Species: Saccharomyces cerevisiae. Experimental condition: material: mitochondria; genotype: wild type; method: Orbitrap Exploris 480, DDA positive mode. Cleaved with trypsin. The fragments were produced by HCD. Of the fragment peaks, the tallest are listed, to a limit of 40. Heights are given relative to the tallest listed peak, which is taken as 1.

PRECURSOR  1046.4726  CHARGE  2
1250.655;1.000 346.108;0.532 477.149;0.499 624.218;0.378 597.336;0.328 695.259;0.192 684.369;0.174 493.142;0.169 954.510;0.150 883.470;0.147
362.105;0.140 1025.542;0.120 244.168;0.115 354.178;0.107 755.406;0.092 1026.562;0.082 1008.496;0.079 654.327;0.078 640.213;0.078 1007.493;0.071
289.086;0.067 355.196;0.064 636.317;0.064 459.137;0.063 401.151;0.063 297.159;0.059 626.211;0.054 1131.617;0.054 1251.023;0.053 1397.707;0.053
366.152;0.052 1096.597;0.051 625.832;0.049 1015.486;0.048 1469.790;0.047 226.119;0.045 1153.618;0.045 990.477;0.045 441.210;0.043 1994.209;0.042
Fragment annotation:
y14 1250.66
b3 346.11
b4 477.15
b5 624.22
y5 597.34
b6 695.26
y6 684.37
y10 954.51
y9 883.47
y11 1025.54
y2 244.17
int. PQQ 354.18
y7 755.41
b2 289.09
y3-NH3 355.20
b4-H2O 459.14
int. PGAA 297.16
y15 1397.71
int. FAM(+15.99) 366.15
y14(2+) 625.83
int. PQ 226.12
y13 1153.62
int. SPQQ 441.21
Proposed peptide: (+42.01)-MDGMFAM(+15.99)PGAAAGAASPQQPK
Estimated probability: 99%
Next best: none found
Molecular formula: C88H138N24O29S3; Error: +4.0 ppm; Intensity explained: 78%; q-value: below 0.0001; Protein: Mitochondrial import receptor subunit TOM6 (TOM6, P33448); Species: Saccharomyces cerevisiae; Neutral mass: 2090.931 Da